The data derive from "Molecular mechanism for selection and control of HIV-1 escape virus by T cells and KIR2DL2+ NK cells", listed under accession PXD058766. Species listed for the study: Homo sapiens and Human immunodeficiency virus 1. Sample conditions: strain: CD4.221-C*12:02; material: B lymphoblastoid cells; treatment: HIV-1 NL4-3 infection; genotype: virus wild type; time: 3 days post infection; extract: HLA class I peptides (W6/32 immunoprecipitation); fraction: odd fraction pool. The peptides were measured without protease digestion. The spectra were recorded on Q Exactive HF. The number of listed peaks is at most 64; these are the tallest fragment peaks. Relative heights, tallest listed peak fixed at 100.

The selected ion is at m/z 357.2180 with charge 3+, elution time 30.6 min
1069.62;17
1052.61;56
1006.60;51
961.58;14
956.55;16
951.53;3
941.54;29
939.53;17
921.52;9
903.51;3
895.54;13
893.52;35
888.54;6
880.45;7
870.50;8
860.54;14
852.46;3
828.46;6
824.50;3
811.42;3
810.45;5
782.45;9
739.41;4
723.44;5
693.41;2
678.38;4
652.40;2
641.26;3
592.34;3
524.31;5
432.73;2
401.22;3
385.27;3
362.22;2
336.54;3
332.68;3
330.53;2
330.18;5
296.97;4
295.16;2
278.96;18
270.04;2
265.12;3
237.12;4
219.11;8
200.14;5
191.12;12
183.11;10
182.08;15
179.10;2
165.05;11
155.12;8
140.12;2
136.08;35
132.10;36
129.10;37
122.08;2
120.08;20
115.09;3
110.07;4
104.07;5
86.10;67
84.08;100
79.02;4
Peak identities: 84.08: K-NH3 immonium; 86.10: L/I immonium; 132.10: y1; 136.08: Y immonium; 941.54: y8; 120.08: F immonium; 183.11: b2-NH3; 921.52: b8-NH3; 870.50: y7; 330.18: b3-NH3; 524.31: y4; 200.14: b2; 723.44: y6; 401.22: b4-NH3; 295.16: y2; 652.40: y5; 362.22: y6 2+
Top candidate: KAFAKKTYL [99%]
Modified residues: none | Chemical formula: C52H84N12O12 | Precursor error: -0.9 ppm | Explained intensity: 43% | Bonds covered: 7 of 8 | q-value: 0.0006 | Source protein: Zinc finger protein 800 (ZNF800, Q2TB10) | Organism: Homo sapiens | Observed mass: 1068.632 Da | Order taken from the database: K6-T7